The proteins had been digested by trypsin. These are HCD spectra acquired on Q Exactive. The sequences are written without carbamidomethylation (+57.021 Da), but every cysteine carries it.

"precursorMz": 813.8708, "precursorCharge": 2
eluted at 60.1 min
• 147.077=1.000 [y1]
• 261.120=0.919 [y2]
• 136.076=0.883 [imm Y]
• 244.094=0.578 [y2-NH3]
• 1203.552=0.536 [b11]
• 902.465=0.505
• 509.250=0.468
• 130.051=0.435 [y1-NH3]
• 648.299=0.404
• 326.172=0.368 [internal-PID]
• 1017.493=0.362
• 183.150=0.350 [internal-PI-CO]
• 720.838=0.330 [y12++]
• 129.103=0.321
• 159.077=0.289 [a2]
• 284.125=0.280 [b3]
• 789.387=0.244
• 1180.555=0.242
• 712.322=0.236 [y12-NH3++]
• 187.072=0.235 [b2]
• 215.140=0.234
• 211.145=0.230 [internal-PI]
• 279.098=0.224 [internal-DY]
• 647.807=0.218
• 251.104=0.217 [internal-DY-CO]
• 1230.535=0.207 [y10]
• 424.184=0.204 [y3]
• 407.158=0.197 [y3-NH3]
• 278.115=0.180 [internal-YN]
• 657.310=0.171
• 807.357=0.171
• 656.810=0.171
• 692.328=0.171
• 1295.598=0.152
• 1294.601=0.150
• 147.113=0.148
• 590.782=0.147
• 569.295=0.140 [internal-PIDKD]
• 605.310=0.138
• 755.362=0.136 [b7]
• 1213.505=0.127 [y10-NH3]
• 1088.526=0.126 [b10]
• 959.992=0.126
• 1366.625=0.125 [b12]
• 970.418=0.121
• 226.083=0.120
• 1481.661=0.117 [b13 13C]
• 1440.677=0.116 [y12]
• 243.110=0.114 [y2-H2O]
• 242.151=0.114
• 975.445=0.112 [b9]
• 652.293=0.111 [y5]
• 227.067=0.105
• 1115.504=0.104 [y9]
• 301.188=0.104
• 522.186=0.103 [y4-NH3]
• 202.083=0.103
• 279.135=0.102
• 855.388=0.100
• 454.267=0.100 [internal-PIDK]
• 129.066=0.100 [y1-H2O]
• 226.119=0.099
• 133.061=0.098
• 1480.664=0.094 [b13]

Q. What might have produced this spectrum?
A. DAPIDKDGYLDYNQ 0.99

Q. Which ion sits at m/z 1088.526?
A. Ion b10 is the peak at m/z 1088.526: the first 10 residues (DAPIDKDGYL), charge 1+.

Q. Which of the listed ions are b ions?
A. b2, b3, b7, b9, b10, b11, b12 and b13.